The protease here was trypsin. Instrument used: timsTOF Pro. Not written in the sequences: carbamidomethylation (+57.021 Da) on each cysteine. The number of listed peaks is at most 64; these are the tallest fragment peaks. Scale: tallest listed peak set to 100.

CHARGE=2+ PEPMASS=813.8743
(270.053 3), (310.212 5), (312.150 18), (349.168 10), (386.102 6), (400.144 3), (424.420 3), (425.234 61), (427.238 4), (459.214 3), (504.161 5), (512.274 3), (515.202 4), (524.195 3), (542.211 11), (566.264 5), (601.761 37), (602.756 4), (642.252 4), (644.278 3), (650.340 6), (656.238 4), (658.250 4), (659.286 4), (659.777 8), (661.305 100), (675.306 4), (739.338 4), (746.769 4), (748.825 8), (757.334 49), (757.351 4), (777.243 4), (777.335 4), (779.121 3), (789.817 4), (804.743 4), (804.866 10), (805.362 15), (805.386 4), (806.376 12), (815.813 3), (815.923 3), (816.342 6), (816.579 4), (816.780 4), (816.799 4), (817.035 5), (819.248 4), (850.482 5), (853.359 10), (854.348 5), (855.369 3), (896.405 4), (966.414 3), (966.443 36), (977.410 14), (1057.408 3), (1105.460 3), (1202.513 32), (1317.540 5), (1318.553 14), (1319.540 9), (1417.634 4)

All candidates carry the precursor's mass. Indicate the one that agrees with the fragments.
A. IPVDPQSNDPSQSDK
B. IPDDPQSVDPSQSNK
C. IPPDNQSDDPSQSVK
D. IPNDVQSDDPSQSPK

Option A: IPVDPQSNDPSQSDK. Matches (b and y ions) = 12 for A, 1 for B, 1 for C and 1 for D.

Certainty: secure
Annotated peaks: y6 661.305, b4 425.234, y14++ 757.334, y11++ 601.761, b9 966.443, y11 1202.513, int(PVD) 312.150, precursor-NH3++ 805.362, y9 977.410, int(PQSND) 542.211, y3 349.168, precursor-H2O++ 804.866, y14-NH3++ 748.825, b6 650.340, b3 310.212, y12 1317.540, int(PSQSD) 515.202, y10 1105.460, y4-H2O 459.214, y6-NH3 644.278